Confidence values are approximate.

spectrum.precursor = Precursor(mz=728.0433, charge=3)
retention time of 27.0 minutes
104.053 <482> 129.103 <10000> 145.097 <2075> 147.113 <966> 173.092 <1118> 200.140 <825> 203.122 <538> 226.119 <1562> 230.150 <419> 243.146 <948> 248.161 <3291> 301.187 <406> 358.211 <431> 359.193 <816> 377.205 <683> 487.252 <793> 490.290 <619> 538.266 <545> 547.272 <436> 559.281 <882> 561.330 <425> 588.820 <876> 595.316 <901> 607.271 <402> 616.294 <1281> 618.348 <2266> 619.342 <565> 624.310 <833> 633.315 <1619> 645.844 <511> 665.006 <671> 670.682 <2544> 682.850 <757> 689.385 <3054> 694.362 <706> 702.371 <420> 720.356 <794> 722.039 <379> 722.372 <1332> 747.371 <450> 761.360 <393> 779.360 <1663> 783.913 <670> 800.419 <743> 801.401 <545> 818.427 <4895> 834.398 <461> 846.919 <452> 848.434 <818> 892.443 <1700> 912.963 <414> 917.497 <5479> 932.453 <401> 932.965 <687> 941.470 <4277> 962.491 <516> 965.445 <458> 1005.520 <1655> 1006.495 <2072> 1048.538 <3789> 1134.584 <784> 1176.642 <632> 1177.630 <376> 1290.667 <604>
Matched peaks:
147.113 → y1 +K
248.161 → y2 +T
377.205 → y3 +E
490.290 → y4 +L
561.330 → y5 +A
618.348 → y6 +G
689.385 → y7 +A
818.427 → y8 +E
917.497 → y9 +V
1048.538 → y10 +M
1176.642 → y11 +K
588.820 → y11^2
1290.667 → y12 +N
645.844 → y12^2
783.913 → y14^2 +YL
848.434 → y15^2 +E
912.963 → y16^2 +E
941.470 → y17^2 +G
1005.520 → y18^2 +K
670.682 → y18^3
694.362 → y19^3 +A
173.092 → b2 +TA
301.187 → b3 +K
358.211 → b4 +G
487.252 → b5 +E
616.294 → b6 +E
779.360 → b7 +Y
892.443 → b8 +L
1006.495 → b9 +N
1134.584 → b10 +K
633.315 → b11^2 +M
682.850 → b12^2 +V
747.371 → b13^2 +E
846.919 → b16^2 +AGA
129.103 → y1-H2O
230.150 → y2-H2O
359.193 → y3-H2O
800.419 → y8-H2O
801.401 → y8-NH3
932.965 → y17-NH3^2
559.281 → b10-NH3^2
624.310 → b11-H2O^2
145.097 → a2
722.039 → precursor-H2O^3
722.372 → precursor-NH3^3
200.140 → int AK
243.146 → int NK
104.053 → imm. M
Best match: TAKGEEYLNKMVEAGALETK (prob. 50%); TAKGEEYLNKMVEAGAIETK (prob. 50%)
Observed mass: 2181.108 Da

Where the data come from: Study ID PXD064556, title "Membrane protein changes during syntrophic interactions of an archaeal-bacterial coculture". The study covers Nitratidesulfovibrio vulgaris str. Hildenborough and Methanococcus maripaludis S2. Recorded for this sample: treatment: monoculture; material: whole cells; medium: CCMA medium, anaerobic, 37 °C; time: stationary phase. Protein digestion was performed with trypsin. Setup: Orbitrap Exploris 480, HCD.